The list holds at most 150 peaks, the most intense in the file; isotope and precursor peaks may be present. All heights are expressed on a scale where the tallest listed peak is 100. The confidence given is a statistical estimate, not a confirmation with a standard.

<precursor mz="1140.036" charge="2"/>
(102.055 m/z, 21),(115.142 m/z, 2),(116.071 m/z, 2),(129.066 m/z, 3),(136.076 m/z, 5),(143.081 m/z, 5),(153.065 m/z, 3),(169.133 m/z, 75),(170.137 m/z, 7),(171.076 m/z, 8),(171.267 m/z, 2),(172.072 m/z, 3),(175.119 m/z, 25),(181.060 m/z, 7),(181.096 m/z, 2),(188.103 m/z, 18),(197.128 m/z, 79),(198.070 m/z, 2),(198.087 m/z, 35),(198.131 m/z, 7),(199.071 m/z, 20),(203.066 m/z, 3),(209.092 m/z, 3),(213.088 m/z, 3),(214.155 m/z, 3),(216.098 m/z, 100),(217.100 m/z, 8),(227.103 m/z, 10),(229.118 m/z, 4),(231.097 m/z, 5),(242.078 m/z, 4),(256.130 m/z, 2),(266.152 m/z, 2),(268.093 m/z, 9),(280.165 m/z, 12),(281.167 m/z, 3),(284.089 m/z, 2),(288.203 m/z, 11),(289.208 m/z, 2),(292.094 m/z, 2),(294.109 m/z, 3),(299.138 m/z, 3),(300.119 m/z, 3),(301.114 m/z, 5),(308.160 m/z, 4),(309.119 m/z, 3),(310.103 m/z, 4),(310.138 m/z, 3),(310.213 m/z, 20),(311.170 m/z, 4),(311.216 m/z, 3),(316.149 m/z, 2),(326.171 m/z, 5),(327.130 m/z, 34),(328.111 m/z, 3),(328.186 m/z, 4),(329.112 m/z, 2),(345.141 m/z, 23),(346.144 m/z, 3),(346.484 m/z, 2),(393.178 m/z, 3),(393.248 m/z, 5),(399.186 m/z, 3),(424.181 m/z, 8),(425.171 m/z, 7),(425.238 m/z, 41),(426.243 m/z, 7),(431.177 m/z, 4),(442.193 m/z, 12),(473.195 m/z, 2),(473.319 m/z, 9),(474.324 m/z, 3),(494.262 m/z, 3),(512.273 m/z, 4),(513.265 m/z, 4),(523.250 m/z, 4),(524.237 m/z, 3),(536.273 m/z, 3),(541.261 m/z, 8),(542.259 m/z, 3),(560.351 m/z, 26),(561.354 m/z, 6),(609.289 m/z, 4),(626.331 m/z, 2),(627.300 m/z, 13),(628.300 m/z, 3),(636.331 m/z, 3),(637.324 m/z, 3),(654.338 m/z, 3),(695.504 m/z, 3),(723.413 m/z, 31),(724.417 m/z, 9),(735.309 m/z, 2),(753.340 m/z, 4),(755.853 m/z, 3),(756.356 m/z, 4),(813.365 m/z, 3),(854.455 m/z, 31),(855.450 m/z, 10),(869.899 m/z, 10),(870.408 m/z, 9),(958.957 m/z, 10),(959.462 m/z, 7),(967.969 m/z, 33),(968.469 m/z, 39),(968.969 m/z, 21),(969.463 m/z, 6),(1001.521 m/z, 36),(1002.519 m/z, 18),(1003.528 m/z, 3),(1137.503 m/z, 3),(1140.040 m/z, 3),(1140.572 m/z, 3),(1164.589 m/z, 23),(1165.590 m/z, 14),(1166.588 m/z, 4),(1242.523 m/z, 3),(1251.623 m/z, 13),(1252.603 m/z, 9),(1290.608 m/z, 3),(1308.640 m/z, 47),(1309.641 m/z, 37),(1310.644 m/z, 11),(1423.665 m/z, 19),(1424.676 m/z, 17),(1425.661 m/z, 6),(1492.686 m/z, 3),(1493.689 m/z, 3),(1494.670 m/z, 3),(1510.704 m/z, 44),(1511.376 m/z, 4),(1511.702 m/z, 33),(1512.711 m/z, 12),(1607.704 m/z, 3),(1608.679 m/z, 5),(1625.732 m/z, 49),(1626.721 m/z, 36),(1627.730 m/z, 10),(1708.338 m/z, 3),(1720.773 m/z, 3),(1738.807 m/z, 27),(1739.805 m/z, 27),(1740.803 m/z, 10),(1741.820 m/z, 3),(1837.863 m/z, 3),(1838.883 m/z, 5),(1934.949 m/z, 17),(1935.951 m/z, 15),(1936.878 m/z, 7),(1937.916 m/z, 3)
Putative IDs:
1. NTEPVLDSDGSYFMYSK(+57.02)LR (confidence 0.90)
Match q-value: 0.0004; Residues whose order the peaks leave open: N1-T2
Interpreted peaks: 216.10 b2, 197.13 internal PV, 169.13 internal PV-CO, 1625.73 y13, 1308.64 y10, 1510.70 y12, 425.24 internal PVLD, 968.47 y16++ iso1, 1309.64 y10 iso1, 1001.52 y7, 1626.72 y13 iso1, 198.09 b2-H2O, 327.13 b3-H2O, 967.97 y16++, 1511.70 y12 iso1, 854.46 y6, 723.41 y5, 1739.81 y14 iso1, 1738.81 y14, 560.35 y4, 175.12 y1, 345.14 b3, 1164.59 y8, 102.06 E immonium, 968.97 y16++ iso2, 310.21 internal PVL, 199.07 b2-NH3, 1423.67 y11, 1002.52 y7 iso1, 188.10 a2, 1424.68 y11 iso1, 1165.59 y8 iso1, 1251.62 y9, 627.30 internal PVLDSD, 1512.71 y12 iso2, 442.19 b4, 288.20 y2, 1310.64 y10 iso2, 1627.73 y13 iso2, 227.10 internal EP, 1740.80 y14 iso2, 958.96 y16-H2O++, 724.42 y5 iso1, 473.32 y3, 541.26 b5, 217.10 b2 iso1, 424.18 b4-H2O, 959.46 y16-H2O++ iso1, 198.13 internal PV iso1, 170.14 internal PV-CO iso1, 426.24 internal PVLD iso1, 561.35 y4 iso1, 969.46 y16++ iso3, 136.08 Y immonium, 326.17 internal EPV, 231.10 internal TE, 523.25 b5-H2O, 308.16 internal EPV-H2O, 512.27 internal PVLDS, 229.12 internal LD, 756.36 y12++ iso1, 1166.59 y8 iso2, 513.27 a5, 431.18 internal LDSD, 328.19 internal VLD, 346.14 b3 iso1, 1607.70 y13-H2O, 1493.69 y12-H2O iso1, 524.24 b5-NH3, 328.11 b3-NH3, 1003.53 y7 iso2, 637.32 b6-NH3, 813.37 y13++, 474.32 y3 iso1, 628.30 internal PVLDSD iso1, 213.09 internal TE-H2O, 1837.86 y15, 1492.69 y12-H2O, 636.33 b6-H2O, 209.09 internal EP-H2O, 203.07 internal DS, 1140.04 parent++, 1741.82 y14 iso3, 311.22 internal PVL iso1, 755.85 y12++, 289.21 y2 iso1, 316.15 internal LDS

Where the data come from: Proteins were cut into peptides with trypsin. Mass spectrometer: Q Exactive HF. Fragmentation method: HCD.